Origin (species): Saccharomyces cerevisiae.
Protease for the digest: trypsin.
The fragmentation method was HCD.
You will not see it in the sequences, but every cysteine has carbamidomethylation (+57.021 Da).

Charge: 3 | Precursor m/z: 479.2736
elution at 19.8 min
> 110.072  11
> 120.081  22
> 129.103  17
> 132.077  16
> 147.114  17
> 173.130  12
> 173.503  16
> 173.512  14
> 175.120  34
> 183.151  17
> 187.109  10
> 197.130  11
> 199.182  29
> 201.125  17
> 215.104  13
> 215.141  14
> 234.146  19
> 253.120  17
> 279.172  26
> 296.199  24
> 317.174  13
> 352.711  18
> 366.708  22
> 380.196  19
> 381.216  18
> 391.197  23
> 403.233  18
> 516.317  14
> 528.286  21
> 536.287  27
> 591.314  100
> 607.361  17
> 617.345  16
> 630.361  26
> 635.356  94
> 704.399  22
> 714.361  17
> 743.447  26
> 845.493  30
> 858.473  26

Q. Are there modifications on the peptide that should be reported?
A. None to report.

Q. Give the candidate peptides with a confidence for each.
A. ELHVGVPLLSSER (very high)

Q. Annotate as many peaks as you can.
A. 110.07 [H immonium] | 173.13 [internal LS-CO] | 175.12 [y(1)] | 197.13 [internal VP] | 201.13 [internal LS] | 215.14 [a(2)] | 366.71 [b(7)++] | 380.20 [b(3)] | 391.20 [y(3)] | 536.29 [b(5)] | 591.31 [y(5)] | 607.36 [a(6)] | 617.35 [b(6)-H2O] | 635.36 [b(6)] | 704.40 [y(6)] | 845.49 [b(8)]

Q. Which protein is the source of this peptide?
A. Choline kinase (CKI1, P20485), residues 245 to 257.

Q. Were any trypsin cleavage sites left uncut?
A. No missed sites.